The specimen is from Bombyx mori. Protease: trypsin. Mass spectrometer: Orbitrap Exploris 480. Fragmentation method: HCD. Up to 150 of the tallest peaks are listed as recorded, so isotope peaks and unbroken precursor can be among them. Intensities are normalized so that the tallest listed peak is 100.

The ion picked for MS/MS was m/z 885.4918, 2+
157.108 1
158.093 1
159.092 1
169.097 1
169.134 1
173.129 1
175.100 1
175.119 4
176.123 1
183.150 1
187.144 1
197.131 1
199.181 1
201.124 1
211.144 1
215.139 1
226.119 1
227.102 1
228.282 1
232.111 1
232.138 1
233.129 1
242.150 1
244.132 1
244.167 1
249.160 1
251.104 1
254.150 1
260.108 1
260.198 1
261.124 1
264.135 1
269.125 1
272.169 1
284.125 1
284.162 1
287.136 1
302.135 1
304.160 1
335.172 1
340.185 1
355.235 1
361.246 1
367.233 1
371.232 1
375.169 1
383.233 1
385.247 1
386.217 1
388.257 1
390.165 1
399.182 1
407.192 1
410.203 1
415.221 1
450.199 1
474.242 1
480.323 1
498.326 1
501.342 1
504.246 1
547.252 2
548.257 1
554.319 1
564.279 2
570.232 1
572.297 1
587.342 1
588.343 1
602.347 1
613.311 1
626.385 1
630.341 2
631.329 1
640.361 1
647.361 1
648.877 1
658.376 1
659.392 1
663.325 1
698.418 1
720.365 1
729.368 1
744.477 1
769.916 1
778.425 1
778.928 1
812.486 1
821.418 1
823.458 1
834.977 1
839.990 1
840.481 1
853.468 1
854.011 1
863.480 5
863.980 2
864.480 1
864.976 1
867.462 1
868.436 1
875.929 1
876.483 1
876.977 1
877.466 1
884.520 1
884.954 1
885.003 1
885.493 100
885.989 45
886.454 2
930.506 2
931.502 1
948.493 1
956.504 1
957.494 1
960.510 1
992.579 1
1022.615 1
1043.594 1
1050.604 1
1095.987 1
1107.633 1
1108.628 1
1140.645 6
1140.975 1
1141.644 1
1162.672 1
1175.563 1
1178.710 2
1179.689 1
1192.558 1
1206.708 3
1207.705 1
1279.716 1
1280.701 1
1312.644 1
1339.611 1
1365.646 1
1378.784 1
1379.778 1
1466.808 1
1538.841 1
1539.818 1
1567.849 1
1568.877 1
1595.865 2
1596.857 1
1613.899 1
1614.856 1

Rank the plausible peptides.
TIC[+57.0215]VRPLPIGVPYER
ID confidence: 99%

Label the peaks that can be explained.
y1-H2O 157.108
y1-NH3 158.093
y1 175.119
y1 isotope 176.123
int(PL-CO) 183.150
a2 187.144
b2-H2O 197.131
int(PL) 211.144
b2 215.139
int(C[+57.0215]V-CO) 232.111
int(PY-CO) 233.129
int(GVP) 254.150
int(C[+57.0215]V) 260.108
int(PY) 261.124
y2-NH3 287.136
y2 304.160
int(PIGV) 367.233
b3 375.169
int(PYE) 390.165
y3-NH3 450.199
b4 474.242
y4-NH3 547.252
y4-NH3 isotope 548.257
b10++ 554.319
y4 564.279
a5 602.347
b5-NH3 613.311
b5 630.341
y11-NH3++ 640.361
y11++ 648.877
y12++ 698.418
y6 720.365
y13-NH3++ 769.916
y13++ 778.425
y13++ isotope 778.928
a7 812.486
b7-NH3 823.458
y14++ 834.977
b7 840.481
p-H2O++ 876.483
p-NH3++ 876.977
p++ 885.493
p++ isotope 885.989
y8 930.506
y8 isotope 931.502
a9 1022.615
y9 1043.594
b9 1050.604
b10 1107.633
b10 isotope 1108.628
y10 1140.645
y10 isotope 1141.644
a11 1178.710
b11 1206.708
b11 isotope 1207.705
y11-NH3 1279.716
y12-NH3 1378.784
y12-NH3 isotope 1379.778
b13 1466.808
y13-NH3 1538.841
b14 1595.865
b14 isotope 1596.857

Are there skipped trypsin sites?
There are none.

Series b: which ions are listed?
b2, b3, b4, b5, b7, b9, b10, b11, b13 and b14.

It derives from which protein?
Trehalose-6-phosphate synthase (A0A8R2AHW0), residues 271 to 285; it is shared, with other genes numbering 1.